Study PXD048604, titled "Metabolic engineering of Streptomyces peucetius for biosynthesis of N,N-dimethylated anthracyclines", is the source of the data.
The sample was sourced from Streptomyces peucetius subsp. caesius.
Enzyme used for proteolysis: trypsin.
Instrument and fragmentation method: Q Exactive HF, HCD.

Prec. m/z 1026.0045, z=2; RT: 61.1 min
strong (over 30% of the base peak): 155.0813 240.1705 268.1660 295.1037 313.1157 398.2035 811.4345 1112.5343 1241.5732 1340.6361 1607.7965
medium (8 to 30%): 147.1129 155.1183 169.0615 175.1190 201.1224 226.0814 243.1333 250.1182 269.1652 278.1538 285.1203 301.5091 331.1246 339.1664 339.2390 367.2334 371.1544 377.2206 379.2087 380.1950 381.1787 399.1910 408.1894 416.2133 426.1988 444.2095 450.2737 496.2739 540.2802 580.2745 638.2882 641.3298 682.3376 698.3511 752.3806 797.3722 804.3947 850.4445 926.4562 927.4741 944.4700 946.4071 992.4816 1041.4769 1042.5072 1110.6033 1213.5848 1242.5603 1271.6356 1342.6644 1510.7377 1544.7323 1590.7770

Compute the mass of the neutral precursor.
2049.994 Da, obtained as 2 × (m/z − 1.00728).

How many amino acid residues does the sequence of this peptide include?
The peptide is 20 residues long.

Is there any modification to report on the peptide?
No, there is none to report.

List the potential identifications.
1. EGGSLPGIVEADDLGTYVMK (highly likely)

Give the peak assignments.
1607.7965: y15, 268.1660: internal LPG, 1340.6361: y12, 155.0813: internal PG, 313.1157: b4-H2O, 1241.5732: y11, 1112.5343: y10, 811.4345: y7, 1510.7377: y14, 698.3511: y6, 426.1988: b5-H2O, 804.3947: y15 2+, 367.2334: internal PGIV, 331.1246: b4, 1041.4769: y9, 278.1538: y2, 926.4562: y8, 641.3298: y5, 416.2133: a5, 377.2206: y3, 580.2745: b7-H2O, 169.0615: b2-H2O, 496.2739: internal PGIVE, 444.2095: b5, 201.1224: internal SL, 1590.7770: y15-NH3, 540.2802: y4, 147.1129: y1, 226.0814: b3-H2O

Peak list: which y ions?
y1, y2, y3, y4, y5, y6, y7, y8, y9, y10, y11, y12, y14 and y15.

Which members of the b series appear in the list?
b4 and b5.